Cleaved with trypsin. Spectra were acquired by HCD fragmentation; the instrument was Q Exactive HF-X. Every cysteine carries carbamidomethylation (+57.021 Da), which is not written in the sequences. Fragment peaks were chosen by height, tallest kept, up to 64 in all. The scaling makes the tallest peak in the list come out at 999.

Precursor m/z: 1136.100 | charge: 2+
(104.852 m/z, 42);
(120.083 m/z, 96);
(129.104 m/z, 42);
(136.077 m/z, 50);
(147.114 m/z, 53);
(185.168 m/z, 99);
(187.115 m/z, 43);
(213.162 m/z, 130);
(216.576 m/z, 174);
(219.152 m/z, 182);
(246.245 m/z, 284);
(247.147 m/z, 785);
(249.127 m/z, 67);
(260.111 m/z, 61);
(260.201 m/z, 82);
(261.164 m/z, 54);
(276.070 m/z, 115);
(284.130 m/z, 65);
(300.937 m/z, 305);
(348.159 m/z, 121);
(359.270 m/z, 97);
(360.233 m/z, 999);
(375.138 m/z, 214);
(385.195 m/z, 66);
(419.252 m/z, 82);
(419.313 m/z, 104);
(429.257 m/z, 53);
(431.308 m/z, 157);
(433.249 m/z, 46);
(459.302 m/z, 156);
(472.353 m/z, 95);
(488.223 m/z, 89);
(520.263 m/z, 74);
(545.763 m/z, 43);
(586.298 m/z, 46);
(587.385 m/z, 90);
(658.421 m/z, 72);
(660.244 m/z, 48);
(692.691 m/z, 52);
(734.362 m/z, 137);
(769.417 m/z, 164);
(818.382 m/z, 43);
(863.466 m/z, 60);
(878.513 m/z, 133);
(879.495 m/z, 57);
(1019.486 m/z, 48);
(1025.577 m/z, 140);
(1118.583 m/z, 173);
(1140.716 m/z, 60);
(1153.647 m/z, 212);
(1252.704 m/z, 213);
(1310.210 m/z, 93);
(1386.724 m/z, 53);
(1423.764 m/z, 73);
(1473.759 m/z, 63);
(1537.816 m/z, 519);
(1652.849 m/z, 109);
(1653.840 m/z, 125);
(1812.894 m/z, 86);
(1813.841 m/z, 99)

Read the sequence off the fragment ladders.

The precursor at m/z 1136.100, charge 2+, has a neutral mass of 2270.185 Da.

The y-ion series, read from the C-terminus, with a start of 19.018 (water plus a proton):
y1 147.114: +128.096 = K
y2 260.201: +113.087 = L/I
y3 359.270: +99.069 = V
y4 472.353: +113.083 = L/I
y5 587.385: +115.032 = D
y6 658.421: +71.036 = A
y8 878.513: +220.092 = possibly G + Y (order not shown)
y9 1025.577: +147.064 = F
y10 1153.647: +128.070 = Q
y11 1252.704: +99.057 = V
y? 1537.816: +285.112 = an open gap
y? 1652.849: +115.033 = D
y? 1812.894: +160.045 = C(+57.02)
The gap from the last y ion to the whole peptide (MH+) is 458.30, which corresponds to an open gap

Reading from the N-terminal end, the b series starts at a proton (1.007):
b2 247.147: +246.140 = possibly F + V (order not shown)
b3 360.233: +113.086 = L/I
b4 459.302: +99.069 = V
b6 734.362: +275.060 = possibly C(+57.02) + D (order not shown)
b? 1019.486: +285.124 = possibly E + R (order not shown)

That gives [gap 246.140]LVCD[gap 285.124]VQF[gap 220.092]ADLVLK; these steps do not settle the rest. L is written for L/I.

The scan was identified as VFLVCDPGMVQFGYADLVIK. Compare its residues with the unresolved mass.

VF accounts for the 246.140 gap (calc. 246.137).
PGM accounts for the 285.124 gap (calc. 285.115).
GY accounts for the 220.092 gap (calc. 220.085).
The whole peptide comes to 2270.148 Da, against 2270.185 measured.

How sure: firm
Ions assigned:
- 120.083: imm. F
- 129.104: y1-H2O
- 136.077: imm. Y
- 147.114: y1
- 185.168: int. LV-CO
- 213.162: int. LV
- 219.152: a2
- 247.147: b2
- 260.111: int. VC
- 260.201: y2
- 261.164: int. FL
- 276.070: int. CD
- 359.270: y3
- 360.233: b3
- 375.138: int. VCD
- 385.195: int. PGMV
- 431.308: a4
- 459.302: b4
- 472.353: y4
- 488.223: int. LVCD
- 520.263: int. FLVC
- 587.385: y5
- 658.421: y6
- 734.362: b6
- 769.417: y14^2+
- 878.513: y8
- 1019.486: b9
- 1025.577: y9
- 1153.647: y10
- 1252.704: y11
- 1423.764: y13-NH3
- 1537.816: y14
- 1652.849: y15
- 1653.840: y15 13C
- 1812.894: y16